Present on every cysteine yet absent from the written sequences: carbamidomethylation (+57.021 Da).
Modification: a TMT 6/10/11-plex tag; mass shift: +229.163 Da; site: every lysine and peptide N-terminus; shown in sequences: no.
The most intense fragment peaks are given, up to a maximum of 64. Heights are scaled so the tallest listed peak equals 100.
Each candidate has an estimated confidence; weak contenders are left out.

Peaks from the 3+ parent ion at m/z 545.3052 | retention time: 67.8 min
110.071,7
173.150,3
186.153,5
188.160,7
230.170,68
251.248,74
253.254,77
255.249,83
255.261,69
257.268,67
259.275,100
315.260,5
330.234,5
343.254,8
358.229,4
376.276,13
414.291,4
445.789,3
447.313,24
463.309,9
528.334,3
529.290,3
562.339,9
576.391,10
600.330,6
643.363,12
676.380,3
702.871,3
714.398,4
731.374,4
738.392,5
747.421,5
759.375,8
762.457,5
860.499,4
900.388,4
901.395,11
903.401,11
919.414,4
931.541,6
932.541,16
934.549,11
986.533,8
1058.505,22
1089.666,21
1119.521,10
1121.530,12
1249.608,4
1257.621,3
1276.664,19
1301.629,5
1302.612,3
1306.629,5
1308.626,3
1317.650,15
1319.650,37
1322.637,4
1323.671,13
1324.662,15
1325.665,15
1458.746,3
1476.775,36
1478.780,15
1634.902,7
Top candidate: no confident match

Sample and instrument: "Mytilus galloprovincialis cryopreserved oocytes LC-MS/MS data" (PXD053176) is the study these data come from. Organism of origin: Mytilus galloprovincialis. Experimental condition: material: oocytes; multiplexed conditions: seawater control, DMSO 1.5 M, ethylene glycol 1.5 M, each cryoprotectant with flash freezing or monitored slow freezing; fraction: 4. Protease used: trypsin. Acquired on LTQ Orbitrap Elite.